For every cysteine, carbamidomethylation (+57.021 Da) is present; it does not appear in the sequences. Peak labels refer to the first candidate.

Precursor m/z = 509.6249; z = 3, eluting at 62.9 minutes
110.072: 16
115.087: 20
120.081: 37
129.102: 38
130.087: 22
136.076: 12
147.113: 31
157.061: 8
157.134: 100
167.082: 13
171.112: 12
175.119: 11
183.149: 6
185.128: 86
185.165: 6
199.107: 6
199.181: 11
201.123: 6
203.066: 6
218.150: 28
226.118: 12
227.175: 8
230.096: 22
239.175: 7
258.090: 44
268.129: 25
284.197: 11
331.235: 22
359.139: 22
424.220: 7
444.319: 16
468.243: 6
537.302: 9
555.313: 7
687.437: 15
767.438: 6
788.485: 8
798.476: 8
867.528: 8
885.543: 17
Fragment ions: 147.11 is y1, 218.15 is y2, 331.24 is y3, 444.32 is y4, 687.44 is y7, 788.49 is y8, 885.54 is y9, 185.13 is b2, 284.20 is b3, 129.10 is y1-H2O, 130.09 is y1-NH3, 201.12 is y2-NH3, 867.53 is y9-H2O, 157.13 is a2, 171.11 is int. TP-CO, 199.11 is int. TP, 199.18 is int. IL-CO, 227.18 is int. IL, 230.10 is int. PC-CO, 258.09 is int. PC, 359.14 is int. PCT, 555.31 is int. PTGSVI
Assignment: ALVPCTPTGSVILAK
ID confidence: confident, 99%
Chemical formula: C68H119N17O20S; Explained intensity: 71%; Backbone bonds with an ion: 9 of 14; Neutral mass: 1525.853 Da

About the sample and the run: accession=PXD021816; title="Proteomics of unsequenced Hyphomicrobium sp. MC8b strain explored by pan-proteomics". Sample origin: Hyphomicrobium sp. MC8b. Experimental condition: strain: MC8b; material: cells; medium: mineral minimal medium; time: exponential phase; genome: PRJEB40967. The peptides result from digestion with trypsin. Instrument | Q Exactive HF.